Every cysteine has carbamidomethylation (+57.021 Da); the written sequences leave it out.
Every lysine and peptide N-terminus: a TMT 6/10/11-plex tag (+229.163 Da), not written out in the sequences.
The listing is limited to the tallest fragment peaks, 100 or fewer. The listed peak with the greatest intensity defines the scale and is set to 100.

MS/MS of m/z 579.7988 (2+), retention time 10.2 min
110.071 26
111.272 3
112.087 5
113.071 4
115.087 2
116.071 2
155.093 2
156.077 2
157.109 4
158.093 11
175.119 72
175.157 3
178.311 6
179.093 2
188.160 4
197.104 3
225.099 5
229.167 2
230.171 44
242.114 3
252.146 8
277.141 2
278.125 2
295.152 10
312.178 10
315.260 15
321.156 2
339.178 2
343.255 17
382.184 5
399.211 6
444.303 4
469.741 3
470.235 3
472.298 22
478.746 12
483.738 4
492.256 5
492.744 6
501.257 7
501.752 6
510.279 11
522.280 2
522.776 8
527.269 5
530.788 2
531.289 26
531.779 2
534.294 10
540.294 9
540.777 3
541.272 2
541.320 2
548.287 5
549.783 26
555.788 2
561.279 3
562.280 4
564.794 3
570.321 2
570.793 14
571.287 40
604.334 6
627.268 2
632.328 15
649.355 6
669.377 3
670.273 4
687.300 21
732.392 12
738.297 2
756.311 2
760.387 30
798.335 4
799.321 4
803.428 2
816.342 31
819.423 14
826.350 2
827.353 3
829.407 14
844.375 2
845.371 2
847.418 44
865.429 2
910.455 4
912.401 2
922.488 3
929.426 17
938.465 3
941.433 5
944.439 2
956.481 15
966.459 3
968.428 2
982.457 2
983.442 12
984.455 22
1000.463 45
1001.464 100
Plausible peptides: {"IECQSHR": 0.99}
Chemical formula: C44[13C]4H80N15[15N]O15S
Monoisotopic mass: 1157.5814 Da
Precursor mass error: +1.4 ppm
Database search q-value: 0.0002
Residues whose order the peaks leave open: none
Peak annotations: 110.071 imm(H) | 112.087 imm(R-NH3) | 157.109 y1-H2O | 158.093 y1-NH3 | 175.119 y1 | 197.104 internal SH-CO | 225.099 internal SH | 230.171 tag ion | 295.152 y2-NH3 | 312.178 y2 | 315.260 a1 | 343.255 b1 | 382.184 y3-NH3 | 399.211 y3 | 444.303 a2 | 472.298 b2 | 483.738 b6-H2O 2+ | 492.744 b6 2+ | 527.269 y4 | 570.793 parent-H2O 2+ | 571.287 parent-NH3 2+ | 604.334 a3 | 632.328 b3 | 670.273 y5-NH3 | 687.300 y5 | 732.392 a4 | 760.387 b4 | 798.335 y6-H2O | 799.321 y6-NH3 | 816.342 y6 | 819.423 a5 | 829.407 b5-H2O | 847.418 b5 | 966.459 b6-H2O

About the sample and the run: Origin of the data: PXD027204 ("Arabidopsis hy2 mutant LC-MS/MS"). The sample is from Arabidopsis thaliana. Conditions of this sample: strain: Col-4; material: seedlings; genotype: wild type; medium: half-strength Murashige and Skoog, 1% sucrose, agar; fraction: 5. Proteins were proteolysed with trypsin. The peptide ions were fragmented by HCD; the mass spectrometer was Orbitrap Fusion Lumos.